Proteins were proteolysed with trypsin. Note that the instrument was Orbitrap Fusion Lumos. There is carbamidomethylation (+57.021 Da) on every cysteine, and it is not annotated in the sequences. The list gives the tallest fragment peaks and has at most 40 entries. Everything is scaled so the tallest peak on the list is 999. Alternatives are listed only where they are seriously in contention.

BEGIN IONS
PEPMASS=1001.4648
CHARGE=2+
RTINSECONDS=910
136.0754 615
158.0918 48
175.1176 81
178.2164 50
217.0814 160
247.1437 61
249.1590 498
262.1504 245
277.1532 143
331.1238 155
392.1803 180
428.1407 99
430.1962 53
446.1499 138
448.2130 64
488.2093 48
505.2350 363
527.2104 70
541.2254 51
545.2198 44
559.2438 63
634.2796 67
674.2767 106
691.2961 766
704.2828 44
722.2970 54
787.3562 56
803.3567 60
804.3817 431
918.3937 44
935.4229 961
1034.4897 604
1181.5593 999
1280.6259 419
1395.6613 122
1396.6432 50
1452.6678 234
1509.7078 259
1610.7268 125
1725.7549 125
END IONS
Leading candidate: YLDTGGDVFVMLGEGGESR (prob. 0.99)
Molecular formula: C86H132N22O31S; Calculated mass: 2000.9150 Da; Precursor mass error: +0.0 ppm; Share of listed intensity explained: 92%; Backbone bonds with an ion: 16 of 18; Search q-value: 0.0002
Annotated peaks: [(136.0754, "Y immonium"), (158.0918, "y(1)-NH3+"), (175.1176, "y(1)+"), (217.0814, "internal DT"), (247.1437, "internal VF"), (249.1590, "a(2)+"), (262.1504, "y(2)+"), (277.1532, "b(2)+"), (331.1238, "internal DTGG"), (392.1803, "b(3)+"), (448.2130, "y(4)+"), (488.2093, "y(5)-NH3+"), (505.2350, "y(5)+"), (634.2796, "y(6)+"), (674.2767, "y(7)-NH3+"), (691.2961, "y(7)+"), (704.2828, "b(7)-H2O+"), (722.2970, "b(7)+"), (787.3562, "y(8)-NH3+"), (803.3567, "b(8)-H2O+"), (804.3817, "y(8)+"), (918.3937, "y(9)-NH3+"), (935.4229, "y(9)+"), (1034.4897, "y(10)+"), (1181.5593, "y(11)+"), (1280.6259, "y(12)+"), (1395.6613, "y(13)+"), (1452.6678, "y(14)+"), (1509.7078, "y(15)+"), (1725.7549, "y(17)+")]